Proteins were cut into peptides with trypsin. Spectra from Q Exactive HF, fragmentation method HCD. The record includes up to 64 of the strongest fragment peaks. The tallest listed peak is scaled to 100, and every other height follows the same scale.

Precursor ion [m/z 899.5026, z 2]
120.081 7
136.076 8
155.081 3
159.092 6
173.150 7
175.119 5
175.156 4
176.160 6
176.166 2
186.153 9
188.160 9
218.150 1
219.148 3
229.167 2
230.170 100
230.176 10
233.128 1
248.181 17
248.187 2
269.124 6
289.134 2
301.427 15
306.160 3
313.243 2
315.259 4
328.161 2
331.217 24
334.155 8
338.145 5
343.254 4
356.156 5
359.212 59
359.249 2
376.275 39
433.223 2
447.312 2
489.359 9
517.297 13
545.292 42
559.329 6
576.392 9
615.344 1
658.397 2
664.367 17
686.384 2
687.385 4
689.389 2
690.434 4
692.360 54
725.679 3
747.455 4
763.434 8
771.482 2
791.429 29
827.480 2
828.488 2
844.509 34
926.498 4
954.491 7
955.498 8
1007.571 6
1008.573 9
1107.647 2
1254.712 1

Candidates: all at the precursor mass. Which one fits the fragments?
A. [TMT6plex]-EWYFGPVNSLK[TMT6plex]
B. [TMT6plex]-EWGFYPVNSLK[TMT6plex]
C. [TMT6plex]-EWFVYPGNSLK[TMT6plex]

C
Count of matched b and y ions: 6 for A, 6 for B and 12 for C.

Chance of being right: 99%
Annotation:
* 120.081 = Imm-F
* 136.076 = Imm-Y
* 155.081 = PG internal
* 159.092 = Imm-W
* 230.170 = whole tag
* 269.124 = PGN internal
* 306.160 = WF-CO internal
* 331.217 = a1
* 334.155 = WF internal
* 356.156 = PGNS internal
* 359.212 = b1
* 359.249 = y1-NH3
* 376.275 = y1
* 433.223 = WFV internal
* 489.359 = y2
* 517.297 = a2
* 545.292 = b2
* 576.392 = y3
* 664.367 = a3
* 690.434 = y4
* 692.360 = b3
* 747.455 = y5
* 763.434 = a4
* 791.429 = b4
* 827.480 = y6-NH3
* 844.509 = y6
* 926.498 = a5
* 954.491 = b5
* 955.498 = b5+i
* 1007.571 = y7